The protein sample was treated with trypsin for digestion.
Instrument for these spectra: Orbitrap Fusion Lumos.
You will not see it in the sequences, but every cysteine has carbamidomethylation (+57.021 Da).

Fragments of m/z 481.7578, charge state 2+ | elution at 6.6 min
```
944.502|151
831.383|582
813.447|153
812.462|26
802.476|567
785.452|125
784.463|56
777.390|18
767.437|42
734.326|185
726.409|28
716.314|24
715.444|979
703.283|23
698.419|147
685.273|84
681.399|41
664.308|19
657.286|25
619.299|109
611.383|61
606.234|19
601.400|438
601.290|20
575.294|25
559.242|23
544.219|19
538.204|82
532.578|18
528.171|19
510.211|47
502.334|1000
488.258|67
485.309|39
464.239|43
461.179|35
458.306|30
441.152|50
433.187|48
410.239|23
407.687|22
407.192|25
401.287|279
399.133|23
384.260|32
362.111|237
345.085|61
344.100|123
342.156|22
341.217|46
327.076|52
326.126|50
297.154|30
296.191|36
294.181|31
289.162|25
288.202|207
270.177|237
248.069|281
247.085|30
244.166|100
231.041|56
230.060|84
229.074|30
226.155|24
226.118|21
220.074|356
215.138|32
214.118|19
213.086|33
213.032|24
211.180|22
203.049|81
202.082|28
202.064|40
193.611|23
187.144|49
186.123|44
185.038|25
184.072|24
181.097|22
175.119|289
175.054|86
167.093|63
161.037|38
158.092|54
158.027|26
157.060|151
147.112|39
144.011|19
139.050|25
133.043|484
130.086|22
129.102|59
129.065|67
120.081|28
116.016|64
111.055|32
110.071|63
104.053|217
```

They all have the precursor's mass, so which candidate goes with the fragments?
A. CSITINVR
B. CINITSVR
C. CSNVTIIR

C
Series b and y, matched ions: 5 for A, 2 for B and 10 for C.

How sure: 0.99
Explained peaks: 133.043 a1, 158.092 y1-NH3, 175.119 y1, 184.072 int SN-H2O, 186.123 int NV-CO, 187.144 int TI-CO, 202.082 int SN, 214.118 int NV, 215.138 int TI, 220.074 a2, 230.060 b2-H2O, 248.069 b2, 288.202 y2, 344.100 b3-H2O, 345.085 b3-NH3, 362.111 b3, 384.260 y3-NH3, 401.287 y3, 433.187 a4, 461.179 b4, 485.309 y4-NH3, 502.334 y4, 544.219 b5-H2O, 601.400 y5, 698.419 y6-NH3, 715.444 y6, 784.463 y7-H2O, 785.452 y7-NH3, 802.476 y7